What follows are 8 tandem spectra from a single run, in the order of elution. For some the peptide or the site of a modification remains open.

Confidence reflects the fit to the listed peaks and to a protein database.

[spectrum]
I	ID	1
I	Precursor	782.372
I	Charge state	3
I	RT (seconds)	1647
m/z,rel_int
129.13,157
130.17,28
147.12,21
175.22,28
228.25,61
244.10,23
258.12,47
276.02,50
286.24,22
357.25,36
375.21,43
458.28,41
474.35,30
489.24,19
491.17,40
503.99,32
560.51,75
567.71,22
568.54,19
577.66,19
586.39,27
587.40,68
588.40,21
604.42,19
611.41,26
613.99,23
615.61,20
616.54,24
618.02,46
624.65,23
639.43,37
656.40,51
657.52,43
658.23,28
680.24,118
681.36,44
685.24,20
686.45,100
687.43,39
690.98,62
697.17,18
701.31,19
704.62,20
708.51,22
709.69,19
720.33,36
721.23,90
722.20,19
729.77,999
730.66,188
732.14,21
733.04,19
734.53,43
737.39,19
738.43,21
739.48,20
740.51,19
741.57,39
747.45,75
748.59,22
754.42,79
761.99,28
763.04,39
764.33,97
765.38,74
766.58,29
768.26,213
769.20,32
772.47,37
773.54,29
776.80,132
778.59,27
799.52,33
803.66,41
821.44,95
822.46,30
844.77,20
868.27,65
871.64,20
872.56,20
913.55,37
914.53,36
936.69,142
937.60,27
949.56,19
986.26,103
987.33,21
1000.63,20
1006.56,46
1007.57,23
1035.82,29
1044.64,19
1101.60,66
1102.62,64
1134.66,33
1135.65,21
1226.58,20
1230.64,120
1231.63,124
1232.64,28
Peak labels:
  147.12 y1
  764.33 y7
  821.44 y8
  1006.56 y10
  560.51 y11²⁺
  618.02 y12²⁺
  936.69 y17²⁺
  986.26 y18²⁺
  276.02 b2
  375.21 b3
  474.35 b4
  611.41 b5
  1226.58 b10
  763.04 b13²⁺
  129.13 y1-H2O
  258.12 b2-H2O
  776.80 p-H2O³⁺
  822.46 y8 M+1
  1007.57 y10 M+1
Call: [Carbamyl]-TMVVHEKQDDLGKGGNEESTK
How sure: 80%
Runners-up: anything else, probability 20%
Precursor neutral mass: 2344.094 Da

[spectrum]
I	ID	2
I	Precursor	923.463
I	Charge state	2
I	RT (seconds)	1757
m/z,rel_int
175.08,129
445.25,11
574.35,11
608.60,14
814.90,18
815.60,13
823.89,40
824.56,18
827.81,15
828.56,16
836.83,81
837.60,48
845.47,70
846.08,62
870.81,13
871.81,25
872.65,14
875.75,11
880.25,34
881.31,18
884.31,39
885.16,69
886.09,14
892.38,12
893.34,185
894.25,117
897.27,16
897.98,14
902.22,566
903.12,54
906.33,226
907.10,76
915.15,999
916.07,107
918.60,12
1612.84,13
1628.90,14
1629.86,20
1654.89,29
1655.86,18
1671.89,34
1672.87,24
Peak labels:
  175.08 y1
  445.25 y3
  574.35 y4
  823.89 y14²⁺
  1671.89 b14
  836.83 b14²⁺
  1654.89 b14-NH3
  1655.86 b14-NH3 M+1
  1672.87 b14 M+1
Call: [Carbamyl]-RLQSIGTENTEENRR
How sure: 35%
Runners-up: anything else, probability 65%
Precursor neutral mass: 1844.911 Da

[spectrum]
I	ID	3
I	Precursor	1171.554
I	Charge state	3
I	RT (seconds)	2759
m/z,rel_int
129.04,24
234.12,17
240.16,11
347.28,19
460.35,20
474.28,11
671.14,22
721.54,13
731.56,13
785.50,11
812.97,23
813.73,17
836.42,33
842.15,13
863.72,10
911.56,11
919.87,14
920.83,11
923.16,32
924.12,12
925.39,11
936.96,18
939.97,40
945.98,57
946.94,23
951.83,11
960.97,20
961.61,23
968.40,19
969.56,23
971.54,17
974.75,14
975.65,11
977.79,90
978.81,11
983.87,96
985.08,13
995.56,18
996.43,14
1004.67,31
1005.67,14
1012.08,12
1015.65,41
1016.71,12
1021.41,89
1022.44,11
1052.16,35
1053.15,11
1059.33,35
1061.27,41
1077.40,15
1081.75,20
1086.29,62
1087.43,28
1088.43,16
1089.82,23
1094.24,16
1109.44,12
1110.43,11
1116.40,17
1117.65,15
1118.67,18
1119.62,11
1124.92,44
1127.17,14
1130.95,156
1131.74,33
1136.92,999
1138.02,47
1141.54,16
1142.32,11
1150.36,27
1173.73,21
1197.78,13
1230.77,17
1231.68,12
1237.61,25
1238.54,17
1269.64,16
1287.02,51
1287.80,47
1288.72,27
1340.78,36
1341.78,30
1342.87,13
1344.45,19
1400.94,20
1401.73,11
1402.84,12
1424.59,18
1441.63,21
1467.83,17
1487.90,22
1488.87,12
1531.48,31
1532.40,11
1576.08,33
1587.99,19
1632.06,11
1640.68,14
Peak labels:
  460.35 y4
  836.42 b7
  1237.61 b10
  1441.63 b12
  1004.67 b17²⁺
  1061.27 b18²⁺
  1089.82 b19²⁺
  129.04 y1-H2O
  1052.16 b18-H2O²⁺
  1238.54 b10 M+1
Call: KESESC[Carbamidomethyl]DC[Carbamidomethyl]LQGFQLTHSLGGGTGSGM[Carbamidomethyl]GTLLISK
How sure: 35%
Runners-up: anything else, probability 65%
Precursor neutral mass: 3511.640 Da

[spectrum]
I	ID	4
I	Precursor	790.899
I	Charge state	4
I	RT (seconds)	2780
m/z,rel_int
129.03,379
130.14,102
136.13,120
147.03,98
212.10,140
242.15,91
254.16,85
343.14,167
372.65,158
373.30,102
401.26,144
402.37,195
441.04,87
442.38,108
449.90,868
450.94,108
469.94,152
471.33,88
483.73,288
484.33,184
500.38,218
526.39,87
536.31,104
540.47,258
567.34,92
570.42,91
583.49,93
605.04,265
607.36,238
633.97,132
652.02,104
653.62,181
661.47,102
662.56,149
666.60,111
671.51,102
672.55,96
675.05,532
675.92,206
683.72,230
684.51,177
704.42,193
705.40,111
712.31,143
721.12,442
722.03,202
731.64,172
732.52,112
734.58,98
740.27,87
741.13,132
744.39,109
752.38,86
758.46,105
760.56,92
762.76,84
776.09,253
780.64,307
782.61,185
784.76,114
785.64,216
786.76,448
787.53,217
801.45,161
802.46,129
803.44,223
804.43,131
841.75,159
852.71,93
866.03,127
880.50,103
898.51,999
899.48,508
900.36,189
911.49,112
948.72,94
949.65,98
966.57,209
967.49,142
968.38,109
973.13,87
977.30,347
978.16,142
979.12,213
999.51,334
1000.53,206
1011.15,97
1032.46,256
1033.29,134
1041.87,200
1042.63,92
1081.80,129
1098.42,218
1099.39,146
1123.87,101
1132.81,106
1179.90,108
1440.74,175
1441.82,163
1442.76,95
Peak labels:
  147.03 y1
  536.31 y4
  607.36 y5
  744.39 y6
  801.45 y7
  401.26 y7²⁺
  898.51 y8
  449.90 y8²⁺
  999.51 y9
  1440.74 y13
  721.12 y13²⁺
  841.75 y15²⁺
  948.72 y17²⁺
  977.30 y18²⁺
  1041.87 y19²⁺
  1179.90 y21²⁺
  567.34 b5
  704.42 b6
  803.44 b7
  402.37 b7²⁺
  540.47 b9²⁺
  605.04 b10²⁺
  1081.80 b19²⁺
  880.50 y8-H2O
  966.57 b8 or b17²⁺
  136.13 imm Y
  705.40 b6 M+1
  804.43 b7 M+1
  899.48 y8 M+1
  1000.53 y9 M+1
  1441.82 y13 M+1
Call: [Carbamyl]-ALSDHHVYLEGTLLKPNMVTPGHAC[Carbamidomethyl]TQK
How sure: 65%
Runners-up: anything else, probability 35%
Precursor neutral mass: 3159.567 Da

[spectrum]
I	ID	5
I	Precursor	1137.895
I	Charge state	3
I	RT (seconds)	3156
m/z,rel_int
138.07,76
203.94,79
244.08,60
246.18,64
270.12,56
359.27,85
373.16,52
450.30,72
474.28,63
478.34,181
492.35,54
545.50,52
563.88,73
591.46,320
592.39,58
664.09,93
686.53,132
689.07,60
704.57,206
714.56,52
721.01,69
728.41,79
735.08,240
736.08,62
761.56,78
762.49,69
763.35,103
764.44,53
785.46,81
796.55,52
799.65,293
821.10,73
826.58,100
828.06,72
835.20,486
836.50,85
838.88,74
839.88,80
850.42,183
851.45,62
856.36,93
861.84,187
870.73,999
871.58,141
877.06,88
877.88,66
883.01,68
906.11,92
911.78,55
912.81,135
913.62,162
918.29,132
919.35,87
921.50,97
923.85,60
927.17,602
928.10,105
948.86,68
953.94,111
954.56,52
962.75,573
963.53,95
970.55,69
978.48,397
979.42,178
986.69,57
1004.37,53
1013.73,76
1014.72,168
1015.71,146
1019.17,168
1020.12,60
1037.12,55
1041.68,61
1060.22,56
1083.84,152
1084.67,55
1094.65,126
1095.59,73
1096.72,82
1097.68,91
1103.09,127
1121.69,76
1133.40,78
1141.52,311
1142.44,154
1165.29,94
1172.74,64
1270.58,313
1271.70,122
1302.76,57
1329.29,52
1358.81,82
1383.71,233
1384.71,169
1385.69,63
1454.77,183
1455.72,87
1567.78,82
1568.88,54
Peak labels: none made
Call: no reliable match
Precursor neutral mass: 3410.663 Da

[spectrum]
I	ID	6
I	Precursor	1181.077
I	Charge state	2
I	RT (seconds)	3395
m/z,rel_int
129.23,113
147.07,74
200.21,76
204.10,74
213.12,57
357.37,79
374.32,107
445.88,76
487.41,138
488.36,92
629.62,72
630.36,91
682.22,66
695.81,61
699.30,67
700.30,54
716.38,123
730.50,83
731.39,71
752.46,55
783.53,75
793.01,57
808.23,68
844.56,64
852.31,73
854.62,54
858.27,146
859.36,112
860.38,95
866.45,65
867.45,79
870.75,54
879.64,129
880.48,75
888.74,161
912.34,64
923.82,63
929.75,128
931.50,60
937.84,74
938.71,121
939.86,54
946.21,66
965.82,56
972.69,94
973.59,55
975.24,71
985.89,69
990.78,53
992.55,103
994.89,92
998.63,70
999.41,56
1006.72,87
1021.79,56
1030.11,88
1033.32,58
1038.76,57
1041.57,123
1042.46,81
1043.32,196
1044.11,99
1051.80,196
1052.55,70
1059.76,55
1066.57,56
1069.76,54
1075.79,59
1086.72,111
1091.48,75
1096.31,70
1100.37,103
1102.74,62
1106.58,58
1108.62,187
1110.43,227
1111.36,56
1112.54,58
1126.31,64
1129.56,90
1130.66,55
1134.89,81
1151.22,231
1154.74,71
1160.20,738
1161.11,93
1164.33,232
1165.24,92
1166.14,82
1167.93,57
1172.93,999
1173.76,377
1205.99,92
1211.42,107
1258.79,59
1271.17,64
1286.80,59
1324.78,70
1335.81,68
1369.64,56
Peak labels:
  147.07 y1
  374.32 y3
  487.41 y4
  730.50 y7
  972.69 y9
  716.38 b6
  992.55 b8
  1129.56 b9
  1051.80 b18²⁺
  129.23 y1-H2O
  357.37 y3-NH3
  1086.72 y10-NH3
  699.30 b6-NH3
  1112.54 b9-NH3
  973.59 y9 M+1
  1130.66 b9 M+1
Call: [Carbamyl]-TREGNDLYHEMIESGVINLK
How sure: 60%
Runners-up: anything else, probability 40%
Precursor neutral mass: 2360.139 Da

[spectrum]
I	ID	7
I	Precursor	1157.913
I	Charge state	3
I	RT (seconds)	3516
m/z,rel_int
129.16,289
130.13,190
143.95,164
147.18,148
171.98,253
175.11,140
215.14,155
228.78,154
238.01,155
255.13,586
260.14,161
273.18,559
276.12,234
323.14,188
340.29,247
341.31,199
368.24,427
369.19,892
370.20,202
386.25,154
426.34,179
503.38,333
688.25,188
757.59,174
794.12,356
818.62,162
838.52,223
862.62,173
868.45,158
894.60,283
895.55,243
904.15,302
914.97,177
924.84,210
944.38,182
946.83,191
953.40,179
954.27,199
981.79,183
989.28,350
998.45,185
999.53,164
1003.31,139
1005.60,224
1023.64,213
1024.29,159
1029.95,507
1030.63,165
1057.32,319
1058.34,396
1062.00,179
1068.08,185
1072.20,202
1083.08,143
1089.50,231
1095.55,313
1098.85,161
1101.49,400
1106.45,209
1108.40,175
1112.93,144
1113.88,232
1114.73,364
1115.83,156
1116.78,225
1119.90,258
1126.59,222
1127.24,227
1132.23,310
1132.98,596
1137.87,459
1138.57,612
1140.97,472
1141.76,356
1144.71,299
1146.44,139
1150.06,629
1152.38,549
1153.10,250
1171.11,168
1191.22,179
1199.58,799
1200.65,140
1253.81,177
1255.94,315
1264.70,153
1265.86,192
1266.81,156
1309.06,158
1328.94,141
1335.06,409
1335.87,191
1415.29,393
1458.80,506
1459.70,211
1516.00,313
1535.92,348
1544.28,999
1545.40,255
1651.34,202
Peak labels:
  147.18 y1
  260.14 y2
  503.38 y5
  894.60 y8
  1023.64 y9
  1264.70 y11
  904.15 y16²⁺
  953.40 y17²⁺
  989.28 y18²⁺
  1199.58 y22²⁺
  1255.94 y23²⁺
  1335.06 y25²⁺
  1029.95 y29³⁺
  171.98 b1
  273.18 b2
  386.25 b3
  129.16 y1-H2O
  1005.60 y9-H2O
  255.13 b2-H2O
  368.24 b3-H2O
  369.19 b3-NH3
  426.34 b4-NH3
  944.38 b9-H2O or y17-H2O²⁺
  1152.38 p-H2O³⁺
  370.20 b3-NH3 M+1
Call: [Carbamyl]-QTIGNSC[Carbamidomethyl]GTIGLIHAVANNQDKLEFEDGSVLK
How sure: 90%
Runners-up: none
From protein: Ubiquitin carboxyl-terminal hydrolase isozyme L1 (Uchl1, Q9R0P9) | Position in protein: 84-115 | Precursor neutral mass: 3470.717 Da | Residues whose order the peaks leave open: G4-C7, G8-T9, G11-H14, A17-D21, K22-L23, F25-D27, G28-V30

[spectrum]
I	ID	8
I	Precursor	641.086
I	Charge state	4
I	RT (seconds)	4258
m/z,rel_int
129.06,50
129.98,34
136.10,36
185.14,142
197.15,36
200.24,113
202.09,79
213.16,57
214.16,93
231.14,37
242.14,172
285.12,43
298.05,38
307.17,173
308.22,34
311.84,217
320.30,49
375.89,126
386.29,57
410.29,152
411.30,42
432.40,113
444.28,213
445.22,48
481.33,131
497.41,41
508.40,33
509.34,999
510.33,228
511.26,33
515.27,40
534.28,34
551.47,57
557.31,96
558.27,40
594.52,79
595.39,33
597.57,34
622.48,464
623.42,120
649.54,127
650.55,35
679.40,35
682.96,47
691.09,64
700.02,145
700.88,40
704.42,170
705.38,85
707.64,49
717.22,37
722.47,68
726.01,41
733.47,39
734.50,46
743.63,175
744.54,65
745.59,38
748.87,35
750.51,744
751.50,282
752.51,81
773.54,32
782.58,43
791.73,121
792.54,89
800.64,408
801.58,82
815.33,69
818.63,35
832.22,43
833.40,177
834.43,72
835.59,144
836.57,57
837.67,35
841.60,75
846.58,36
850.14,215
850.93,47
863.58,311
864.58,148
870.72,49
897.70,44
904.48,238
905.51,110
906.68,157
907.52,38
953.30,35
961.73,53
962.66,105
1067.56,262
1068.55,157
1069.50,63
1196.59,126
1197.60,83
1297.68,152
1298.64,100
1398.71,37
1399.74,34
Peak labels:
  307.17 y2
  444.28 y3
  557.31 y4
  704.42 y5
  833.40 y6
  904.48 y7
  1067.56 y8
  1196.59 y9
  1297.68 y10
  649.54 y10²⁺
  1398.71 y11
  700.02 y11²⁺
  743.63 y12²⁺
  800.64 y13²⁺
  850.14 y14²⁺
  906.68 y15²⁺
  200.24 b1
  410.29 b3
  509.34 b4
  622.48 b5
  311.84 b5²⁺
  750.51 b6
  375.89 b6²⁺
  863.58 b7
  432.40 b7²⁺
  962.66 b8
  733.47 b6-NH3
  846.58 b7-NH3
  481.33 a4
  722.47 a6
  835.59 a7
  136.10 imm Y
  411.30 b3 M+1
  445.22 y3 M+1
  510.33 b4 M+1
  558.27 y4 M+1
  623.42 b5 M+1
  705.38 y5 M+1
  751.50 b6 M+1
  834.43 y6 M+1
  864.58 b7 M+1
  905.51 y7 M+1
  1068.55 y8 M+1
  1197.60 y9 M+1
  1298.64 y10 M+1
  1399.74 y11 M+1
Call: [Carbamyl]-RPLVLQLVNSTTEYAEFLHC[Carbamidomethyl]K
How sure: 85%
Runners-up: anything else, probability 15%
From protein: Dynamin-1 (Dnm1, P39053) | Position in protein: 67-87 | Precursor neutral mass: 2560.315 Da | Residues whose order the peaks leave open: P2-L3, C20-K21

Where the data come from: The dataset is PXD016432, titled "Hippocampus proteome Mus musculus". Species sampled: Mus musculus. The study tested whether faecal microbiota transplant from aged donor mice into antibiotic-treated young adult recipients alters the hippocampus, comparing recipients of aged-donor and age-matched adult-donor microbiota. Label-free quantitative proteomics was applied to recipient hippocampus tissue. Protein digestion was performed with trypsin. The mass spectrometer used was Orbitrap Fusion ETD, with HCD as the fragmentation method. MS2 resolution: low (0.5 m/z tolerance).